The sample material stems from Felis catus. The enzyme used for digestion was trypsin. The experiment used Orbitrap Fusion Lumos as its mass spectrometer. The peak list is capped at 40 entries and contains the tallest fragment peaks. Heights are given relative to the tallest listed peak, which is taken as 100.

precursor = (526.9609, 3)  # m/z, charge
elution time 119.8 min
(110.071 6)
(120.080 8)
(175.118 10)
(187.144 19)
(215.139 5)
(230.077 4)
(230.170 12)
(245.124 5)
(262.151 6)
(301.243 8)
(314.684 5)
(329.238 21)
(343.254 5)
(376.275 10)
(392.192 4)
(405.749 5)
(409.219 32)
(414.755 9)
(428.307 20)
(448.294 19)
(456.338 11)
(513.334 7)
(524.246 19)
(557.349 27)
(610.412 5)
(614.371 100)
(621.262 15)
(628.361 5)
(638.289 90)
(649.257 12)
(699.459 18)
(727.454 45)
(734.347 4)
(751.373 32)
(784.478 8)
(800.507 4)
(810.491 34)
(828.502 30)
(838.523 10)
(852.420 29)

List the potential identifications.
* [+229.1629]-VVEGLTINDFSR (0.99)

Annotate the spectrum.
y1 (175.118); y2 (262.151); y3 (409.219); y4 (524.246); y5 (638.289); y6 (751.373); y7 (852.420); b1 (329.238); b2 (428.307); b3 (557.349); b4 (614.371); b5 (727.454); b6 (828.502); y2-NH3 (245.124); y3-NH3 (392.192); y5-NH3 (621.262); y6-NH3 (734.347); b6-H2O (810.491); a1 (301.243); a5 (699.459); a6 (800.507); internal LT-CO (187.144); internal LT (215.139); internal ND (230.077); immonium F (120.080); cleaved tag (230.170)

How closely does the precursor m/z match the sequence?
Referenced to the computed m/z of 526.9611, the error is -0.5 ppm.